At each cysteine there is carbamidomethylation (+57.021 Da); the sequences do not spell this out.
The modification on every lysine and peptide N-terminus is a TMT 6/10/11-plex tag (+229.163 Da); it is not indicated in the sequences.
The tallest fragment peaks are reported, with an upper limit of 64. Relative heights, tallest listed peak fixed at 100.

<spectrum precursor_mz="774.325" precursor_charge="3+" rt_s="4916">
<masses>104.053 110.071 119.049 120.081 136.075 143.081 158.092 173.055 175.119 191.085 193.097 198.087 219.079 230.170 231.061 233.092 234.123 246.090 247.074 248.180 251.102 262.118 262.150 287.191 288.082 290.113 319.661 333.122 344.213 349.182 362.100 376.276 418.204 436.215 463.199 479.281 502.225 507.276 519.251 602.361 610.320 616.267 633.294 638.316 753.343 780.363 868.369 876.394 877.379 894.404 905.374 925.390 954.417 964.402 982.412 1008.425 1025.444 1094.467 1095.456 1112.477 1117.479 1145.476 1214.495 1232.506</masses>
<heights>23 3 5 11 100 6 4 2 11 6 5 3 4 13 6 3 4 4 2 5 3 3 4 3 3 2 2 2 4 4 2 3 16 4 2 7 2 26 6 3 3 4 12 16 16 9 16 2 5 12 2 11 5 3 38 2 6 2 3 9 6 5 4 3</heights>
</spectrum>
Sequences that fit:
- GGYMDDGGYSM(ox)NFNMSSSR | uncertain, 60%
- GGYMDDGGYSMNFNM(ox)SSSR | outside chance, 30%
Observed mass: 2319.953 Da
Peak assignments (first sequence):
| m/z | ion |
|---|---|
| 136.075 | Imm-Y |
| 982.412 | b8 |
| 507.276 | b3 |
| 104.053 | Imm-M |
| 638.316 | b4 |
| 753.343 | b5 |
| 418.204 | y4-H2O |
| 868.369 | b6 |
| 230.170 | tag ion |
| 120.081 | Imm-F |
| 925.390 | b7 |
| 175.119 | y1 |
| 1112.477 | y10-CH4SO |
| 479.281 | a3 |
| 191.085 | int MS-CO |
| 1025.444 | y9-CH4SO |
| 231.061 | int DD |
| 1117.479 | a9 |
| 954.417 | a8 |
| 1145.476 | b9 |
| 1214.495 | b10-H2O |
| 436.215 | y4 |
| 344.213 | b2 |
| 234.123 | int NF-CO |
| 262.150 | y2 |
| 158.092 | y1-NH3 |
| 349.182 | y3 |
| 246.090 | int NM |
| 219.079 | int MS |
| 964.402 | b8-H2O |
| 262.118 | int NF |
| 251.102 | int YS |
| 1232.506 | b10 |
| 288.082 | int DDG |
| 287.191 | b1 |
| 233.092 | int YS-H2O |
| 610.320 | a4 |
| 463.199 | y8-NH3^2 |
| 173.055 | int DG |
| 362.100 | int MDD |
| 247.074 | int MD |
| 333.122 | int NMS |

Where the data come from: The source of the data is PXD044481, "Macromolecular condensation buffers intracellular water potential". The sample analysed here came from Mus musculus. Conditions of this sample: material: primary lung fibroblasts; tmt channels: control, hypoosmotic, hyperosmotic, low temperature, high temperature (duplicates) mixed in one run. The digest was prepared with trypsin. Instrument = Q Exactive; fragmentation = HCD.